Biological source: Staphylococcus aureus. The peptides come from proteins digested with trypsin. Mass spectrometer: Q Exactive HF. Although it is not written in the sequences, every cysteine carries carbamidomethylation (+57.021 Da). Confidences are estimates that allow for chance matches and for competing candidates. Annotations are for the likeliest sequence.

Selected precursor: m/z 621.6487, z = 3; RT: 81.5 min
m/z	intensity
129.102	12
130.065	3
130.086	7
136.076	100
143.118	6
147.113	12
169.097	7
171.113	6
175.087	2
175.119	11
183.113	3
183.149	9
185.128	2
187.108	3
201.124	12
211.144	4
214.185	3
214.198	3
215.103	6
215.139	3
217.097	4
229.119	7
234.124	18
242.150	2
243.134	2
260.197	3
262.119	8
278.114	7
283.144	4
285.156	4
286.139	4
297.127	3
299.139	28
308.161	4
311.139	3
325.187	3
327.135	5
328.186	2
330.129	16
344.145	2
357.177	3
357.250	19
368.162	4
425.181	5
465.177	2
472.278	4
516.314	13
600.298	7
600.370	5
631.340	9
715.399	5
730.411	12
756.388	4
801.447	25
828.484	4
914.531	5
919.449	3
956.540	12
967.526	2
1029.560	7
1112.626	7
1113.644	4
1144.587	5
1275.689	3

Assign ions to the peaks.
147.113 [y1+]; 260.197 [y2+]; 357.250 [y3+]; 472.278 [y4+]; 600.370 [y5+]; 715.399 [y6+]; 828.484 [y7+]; 956.540 [y9+]; 1112.626 [y11+]; 1275.689 [y12+]; 327.135 [b2+]; 129.102 [y1-H2O+]; 130.086 [y1-NH3+]; 299.139 [a2+]; 183.149 [internal-PI-CO]; 185.128 [internal-AL]; 201.124 [internal-LD-CO]; 211.144 [internal-PI]; 229.119 [internal-LD]; 234.124 [internal-NF-CO]; 242.150 [internal-GAL]; 262.119 [internal-NF]; 278.114 [internal-YN]; 283.144 [internal-FY-CO]; 285.156 [internal-GVGA]; 311.139 [internal-FY]; 357.177 [internal-GALD]; 368.162 [internal-FYG]; 425.181 [internal-YNF]; 136.076 [imm(Y)]

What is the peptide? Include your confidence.
YYNFYGVGALDKDPIK
Chance of being right: 99%
Probably mixed in: VDDIAVDLVER [z=2] - 175.119 [y1+]; 215.103 [b2+]; 330.129 [b3+]; 516.314 [y4+]; 631.340 [y5+]; 730.411 [y6+]; 801.447 [y7+]; 914.531 [y8+]; 1029.560 [y9+]; 1144.587 [y10+]